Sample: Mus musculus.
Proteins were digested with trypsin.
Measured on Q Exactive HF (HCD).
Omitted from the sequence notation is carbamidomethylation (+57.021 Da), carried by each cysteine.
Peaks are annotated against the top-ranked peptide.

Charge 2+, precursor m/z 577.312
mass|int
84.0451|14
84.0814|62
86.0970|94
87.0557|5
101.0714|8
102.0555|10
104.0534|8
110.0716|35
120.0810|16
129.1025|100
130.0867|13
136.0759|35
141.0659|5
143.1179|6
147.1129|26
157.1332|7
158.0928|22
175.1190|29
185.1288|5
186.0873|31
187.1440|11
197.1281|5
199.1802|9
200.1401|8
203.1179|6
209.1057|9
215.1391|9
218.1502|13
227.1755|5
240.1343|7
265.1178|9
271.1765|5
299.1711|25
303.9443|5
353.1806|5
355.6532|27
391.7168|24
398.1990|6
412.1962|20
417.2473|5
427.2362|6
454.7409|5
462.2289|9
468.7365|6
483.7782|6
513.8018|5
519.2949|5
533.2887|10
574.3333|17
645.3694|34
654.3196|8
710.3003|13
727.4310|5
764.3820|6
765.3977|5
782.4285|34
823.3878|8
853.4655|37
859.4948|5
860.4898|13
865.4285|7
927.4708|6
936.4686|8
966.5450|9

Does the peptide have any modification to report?
No.

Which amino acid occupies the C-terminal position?
Lysine [K].

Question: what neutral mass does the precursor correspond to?
It comes to 1152.609 Da, via (m/z − 1.00728) × 2.

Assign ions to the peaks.
y1 at 147.1129, y2 at 218.1502, b5 at 710.3003, b5^2+ at 355.6532, b6 at 823.3878, b6^2+ at 412.1962, b7 at 936.4686, b7^2+ at 468.7365, y1-H2O at 129.1025, y1-NH3 at 130.0867, y2-H2O at 200.1401, imm K-NH3 at 84.0814, imm L/I at 86.0970, imm H at 110.0716

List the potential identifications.
  RDWHDLIAK, 95%